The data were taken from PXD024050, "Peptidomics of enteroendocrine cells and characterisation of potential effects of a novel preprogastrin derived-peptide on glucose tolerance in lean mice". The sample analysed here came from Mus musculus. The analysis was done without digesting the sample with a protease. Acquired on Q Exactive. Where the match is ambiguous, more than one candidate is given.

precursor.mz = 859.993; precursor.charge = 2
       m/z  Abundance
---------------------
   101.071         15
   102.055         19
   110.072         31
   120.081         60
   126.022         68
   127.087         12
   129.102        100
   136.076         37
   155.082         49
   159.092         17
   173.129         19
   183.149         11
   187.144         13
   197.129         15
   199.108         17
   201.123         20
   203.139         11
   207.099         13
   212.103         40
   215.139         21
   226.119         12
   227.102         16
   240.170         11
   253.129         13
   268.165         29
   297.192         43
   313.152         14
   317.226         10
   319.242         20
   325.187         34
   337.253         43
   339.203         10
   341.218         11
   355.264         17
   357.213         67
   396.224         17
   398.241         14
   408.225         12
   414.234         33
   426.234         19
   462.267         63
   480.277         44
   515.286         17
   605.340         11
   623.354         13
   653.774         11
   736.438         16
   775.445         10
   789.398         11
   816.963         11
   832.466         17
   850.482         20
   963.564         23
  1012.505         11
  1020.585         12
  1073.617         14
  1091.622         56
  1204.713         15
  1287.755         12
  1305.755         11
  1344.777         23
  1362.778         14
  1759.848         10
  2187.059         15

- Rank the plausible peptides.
  - IGPAGLGGLGGLGALTGPGLA 99%

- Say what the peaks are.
  - 203.139: y2
- 212.103: GPG internal
- 226.119: GPA internal
- 240.170: a3
- 268.165: b3
- 313.152: TGPG internal
- 325.187: GPGL internal
- 339.203: b4
- 341.218: LGGL internal
- 357.213: y4
- 396.224: b5
- 414.234: y5
- 515.286: y6
- 605.340: b8-H2O
- 623.354: b8
- 736.438: b9
- 775.445: b10-H2O
- 832.466: b11-H2O
- 850.482: b11
- 963.564: b12
- 1020.585: b13
- 1073.617: b14-H2O
- 1091.622: b14
- 1204.713: b15
- 1287.755: b16-H2O
- 1305.755: b16
- 1344.777: b17-H2O
- 1362.778: b17

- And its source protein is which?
  Proteasomal ubiquitin receptor ADRM1 (Adrm1, Q9JKV1), residues 172 to 192; it is shared, with other genes numbering 1.

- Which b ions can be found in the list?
  b3, b4, b5, b8, b9, b11, b12, b13, b14, b15, b16 and b17.